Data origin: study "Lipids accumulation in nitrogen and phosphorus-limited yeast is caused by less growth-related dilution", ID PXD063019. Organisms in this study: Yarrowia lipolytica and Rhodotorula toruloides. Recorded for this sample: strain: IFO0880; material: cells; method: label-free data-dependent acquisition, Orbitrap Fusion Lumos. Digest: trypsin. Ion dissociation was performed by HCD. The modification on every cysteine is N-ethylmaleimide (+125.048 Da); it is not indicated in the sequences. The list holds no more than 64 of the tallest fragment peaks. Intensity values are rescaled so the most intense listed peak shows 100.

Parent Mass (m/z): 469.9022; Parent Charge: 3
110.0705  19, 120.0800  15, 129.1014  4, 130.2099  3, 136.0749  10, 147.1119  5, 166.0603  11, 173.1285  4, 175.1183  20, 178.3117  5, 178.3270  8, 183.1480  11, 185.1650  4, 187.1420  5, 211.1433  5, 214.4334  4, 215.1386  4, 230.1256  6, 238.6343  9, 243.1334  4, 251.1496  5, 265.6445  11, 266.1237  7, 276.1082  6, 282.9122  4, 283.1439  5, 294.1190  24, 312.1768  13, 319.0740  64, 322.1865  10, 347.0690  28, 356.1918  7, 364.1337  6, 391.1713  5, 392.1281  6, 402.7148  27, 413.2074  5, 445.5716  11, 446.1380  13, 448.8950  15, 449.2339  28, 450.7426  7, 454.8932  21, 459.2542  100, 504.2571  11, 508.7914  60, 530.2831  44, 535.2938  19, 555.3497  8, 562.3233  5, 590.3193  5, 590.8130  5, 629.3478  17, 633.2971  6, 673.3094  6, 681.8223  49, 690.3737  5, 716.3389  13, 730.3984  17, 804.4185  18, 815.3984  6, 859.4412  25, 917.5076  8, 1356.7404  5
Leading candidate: CYVLNQLHHR
Assignment confidence: 0.99
Calculated monoisotopic mass: 1406.6877 Da
Explained intensity: 38%
Bond coverage: 9 of 9
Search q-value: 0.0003
Interpreted peaks: 459.25 is y7^2, 508.79 is y8^2, 449.23 is y3, 402.71 is y6^2, 175.12 is y1, 110.07 is immonium H, 804.42 is y6, 312.18 is y2, 136.07 is immonium Y, 917.51 is y7, 450.74 is y7-NH3^2, 356.19 is int. LNQ, 392.13 is b2, 364.13 is a2, 590.32 is y9^2, 562.32 is y4, 690.37 is y5